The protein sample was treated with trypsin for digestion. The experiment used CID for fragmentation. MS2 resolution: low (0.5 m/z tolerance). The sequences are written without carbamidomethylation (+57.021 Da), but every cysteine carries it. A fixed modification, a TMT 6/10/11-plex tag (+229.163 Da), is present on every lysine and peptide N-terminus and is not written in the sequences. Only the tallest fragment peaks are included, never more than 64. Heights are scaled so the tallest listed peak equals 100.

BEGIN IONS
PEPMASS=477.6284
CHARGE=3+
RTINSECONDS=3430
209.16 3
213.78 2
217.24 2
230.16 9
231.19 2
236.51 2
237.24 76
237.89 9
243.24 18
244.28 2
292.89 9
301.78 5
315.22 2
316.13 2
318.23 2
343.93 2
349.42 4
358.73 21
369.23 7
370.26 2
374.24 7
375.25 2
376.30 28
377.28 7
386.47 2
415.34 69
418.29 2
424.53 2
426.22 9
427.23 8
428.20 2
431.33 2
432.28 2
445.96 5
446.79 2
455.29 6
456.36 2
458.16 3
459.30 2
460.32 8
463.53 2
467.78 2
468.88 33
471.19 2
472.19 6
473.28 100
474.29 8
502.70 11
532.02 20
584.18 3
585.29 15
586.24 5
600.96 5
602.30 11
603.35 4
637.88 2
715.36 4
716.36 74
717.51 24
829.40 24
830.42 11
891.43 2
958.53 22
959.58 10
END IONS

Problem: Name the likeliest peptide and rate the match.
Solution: LEIMLEPK - confident

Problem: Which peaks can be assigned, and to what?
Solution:
y2^2	237.24
y3^2	301.78
y1	376.30
y1 iso1	377.28
b5^2	415.34
y2-H2O	455.29
y2-H2O iso1	456.36
b2	472.19
y2	473.28
y2 iso1	474.29
b3	585.29
b3 iso1	586.24
y3	602.30
y3 iso1	603.35
y4	715.36
b4	716.36
b4 iso1	717.51
b5 or y5-NH3	829.40
b6	958.53

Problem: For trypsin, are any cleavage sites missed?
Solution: Zero missed sites.

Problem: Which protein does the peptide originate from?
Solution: Sodium-dependent neutral amino acid transporter B(0)AT2 (SLC6A15, Q9H2J7), residues 290 to 297.

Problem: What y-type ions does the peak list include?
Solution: y1, y2, y3 and y4.